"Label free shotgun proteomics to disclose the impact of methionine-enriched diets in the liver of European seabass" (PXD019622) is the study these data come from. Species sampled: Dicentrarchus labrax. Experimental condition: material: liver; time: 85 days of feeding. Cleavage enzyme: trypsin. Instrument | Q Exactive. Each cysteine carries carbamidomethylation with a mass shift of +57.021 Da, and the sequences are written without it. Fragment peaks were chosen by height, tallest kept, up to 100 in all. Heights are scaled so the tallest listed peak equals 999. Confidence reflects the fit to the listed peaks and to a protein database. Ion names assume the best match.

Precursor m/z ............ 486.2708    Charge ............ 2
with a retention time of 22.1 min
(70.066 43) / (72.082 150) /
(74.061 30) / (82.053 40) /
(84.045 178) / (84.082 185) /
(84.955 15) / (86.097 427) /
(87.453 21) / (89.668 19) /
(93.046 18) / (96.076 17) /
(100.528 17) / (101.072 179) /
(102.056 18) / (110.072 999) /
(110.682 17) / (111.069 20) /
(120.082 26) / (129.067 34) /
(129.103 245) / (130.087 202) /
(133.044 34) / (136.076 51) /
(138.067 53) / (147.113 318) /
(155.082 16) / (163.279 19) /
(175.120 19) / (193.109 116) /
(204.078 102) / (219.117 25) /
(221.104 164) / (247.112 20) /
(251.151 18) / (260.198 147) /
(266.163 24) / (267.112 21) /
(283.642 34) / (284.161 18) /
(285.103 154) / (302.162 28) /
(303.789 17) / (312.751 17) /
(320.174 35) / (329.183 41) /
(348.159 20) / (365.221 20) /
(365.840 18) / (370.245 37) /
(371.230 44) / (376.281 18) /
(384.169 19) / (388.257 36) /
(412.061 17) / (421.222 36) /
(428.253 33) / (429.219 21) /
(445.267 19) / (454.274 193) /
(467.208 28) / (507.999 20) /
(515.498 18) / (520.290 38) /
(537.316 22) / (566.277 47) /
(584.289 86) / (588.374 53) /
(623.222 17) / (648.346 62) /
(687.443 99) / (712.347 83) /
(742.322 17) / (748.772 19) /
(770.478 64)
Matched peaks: imm. V = 72.082; imm. T = 74.061; imm. Q-17 = 84.045; imm. K-17 = 84.082; imm. L/I = 86.097; imm. Q = 101.072; imm. H = 110.072; y1-18 = 129.103; y1-17 = 130.087; y1 = 147.113; internal-M(+15.99)V-28 = 219.117; b2-64 = 221.104; internal-M(+15.99)V = 247.112; y2 = 260.198; b5-18^2 = 283.642; b2 = 285.103; b3-64 = 320.174; internal-TVQ = 329.183; internal-M(+15.99)VT = 348.159; y3-18 = 370.245; y3-17 = 371.230; b3 = 384.169; y3 = 388.257; b4-64 = 421.222; internal-VTVQ = 428.253; parent-64^2 = 454.274; b4-18 = 467.208; b5-64 = 520.290; b5-18 = 566.277; b5 = 584.289; y5 = 588.374; b6-64 = 648.346; y6 = 687.443; b6 = 712.347; y7-64 = 770.478
Peptide call: HM(+15.99)VTVQIK, probability 0.99
Modifications: oxidation on M2
Chemical formula: C42H74N12O12S
Calculated mass: 970.5270 Da
Explained intensity: 81%
Bonds covered: 5 of 7
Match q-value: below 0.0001
Protein match: Desmocollin 1 (dsc2l, A0A8P4KHM2)
Taxon: Dicentrarchus labrax
Observed mass: 970.527 Da
Residues whose order the peaks leave open: H1-M2, T4-V5